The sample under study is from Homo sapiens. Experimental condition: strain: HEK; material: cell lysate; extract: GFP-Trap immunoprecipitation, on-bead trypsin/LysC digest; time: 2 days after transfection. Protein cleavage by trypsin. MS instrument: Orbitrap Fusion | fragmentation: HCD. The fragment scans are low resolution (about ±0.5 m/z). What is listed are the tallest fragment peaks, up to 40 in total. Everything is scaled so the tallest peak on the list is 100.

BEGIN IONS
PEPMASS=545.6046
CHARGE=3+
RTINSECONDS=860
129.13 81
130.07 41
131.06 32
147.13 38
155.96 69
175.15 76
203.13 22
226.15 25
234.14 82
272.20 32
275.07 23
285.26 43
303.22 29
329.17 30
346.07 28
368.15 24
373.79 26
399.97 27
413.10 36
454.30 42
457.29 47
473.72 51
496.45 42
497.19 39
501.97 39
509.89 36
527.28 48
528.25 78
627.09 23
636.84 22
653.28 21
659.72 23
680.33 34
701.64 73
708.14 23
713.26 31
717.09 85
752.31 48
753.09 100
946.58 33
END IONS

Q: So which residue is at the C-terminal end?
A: The residue is lysine (K).

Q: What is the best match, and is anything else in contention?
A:
1. MADKENMKRPAESK (99%)

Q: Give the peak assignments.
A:
129.13: y1-H2O
147.13: y1
175.15: a2
203.13: b2
234.14: y2
346.07: y3-NH3
473.72: y8++
497.19: b13+++
501.97: y13+++
636.84: b11++
659.72: y11++
701.64: b12++
708.14: y12-H2O++
717.09: y12++
752.31: y13++
946.58: y8

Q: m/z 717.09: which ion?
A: m/z 717.09 is y12++: the last 12 residues (DKENMKRPAESK), charge 2+.